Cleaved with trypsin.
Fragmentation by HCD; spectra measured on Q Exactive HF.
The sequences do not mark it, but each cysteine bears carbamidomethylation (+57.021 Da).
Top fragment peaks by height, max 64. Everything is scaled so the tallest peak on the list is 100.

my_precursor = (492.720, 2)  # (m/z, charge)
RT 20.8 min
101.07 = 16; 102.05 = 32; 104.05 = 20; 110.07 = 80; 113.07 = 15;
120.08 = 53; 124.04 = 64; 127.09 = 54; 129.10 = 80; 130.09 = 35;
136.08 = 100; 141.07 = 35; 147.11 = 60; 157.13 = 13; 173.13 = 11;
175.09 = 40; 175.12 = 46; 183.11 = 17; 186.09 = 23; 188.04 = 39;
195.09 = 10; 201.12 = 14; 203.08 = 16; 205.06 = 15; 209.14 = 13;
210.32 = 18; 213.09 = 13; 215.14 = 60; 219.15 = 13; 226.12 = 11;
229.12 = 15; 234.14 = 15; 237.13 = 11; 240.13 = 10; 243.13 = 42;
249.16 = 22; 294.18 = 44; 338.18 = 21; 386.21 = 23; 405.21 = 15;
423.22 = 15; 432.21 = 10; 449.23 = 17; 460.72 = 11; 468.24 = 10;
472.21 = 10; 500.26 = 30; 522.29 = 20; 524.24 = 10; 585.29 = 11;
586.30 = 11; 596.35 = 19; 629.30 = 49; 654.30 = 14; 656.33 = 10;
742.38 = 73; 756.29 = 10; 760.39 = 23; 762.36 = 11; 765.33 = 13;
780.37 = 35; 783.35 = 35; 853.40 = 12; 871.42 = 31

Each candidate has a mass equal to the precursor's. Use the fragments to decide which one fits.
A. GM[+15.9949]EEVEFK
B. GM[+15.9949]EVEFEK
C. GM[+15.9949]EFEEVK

(A)

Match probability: 99%
Annotated peaks:
102.05 immonium E
104.05 immonium M
120.08 immonium F
129.10 y1-H2O+
130.09 y1-NH3+
141.07 b2-CH4SO+
147.11 y1+
205.06 b2+
294.18 y2+
405.21 y3-H2O+
423.22 y3+
460.72 p-CH4SO++
522.29 y4+
762.36 y6-H2O+
780.37 y6+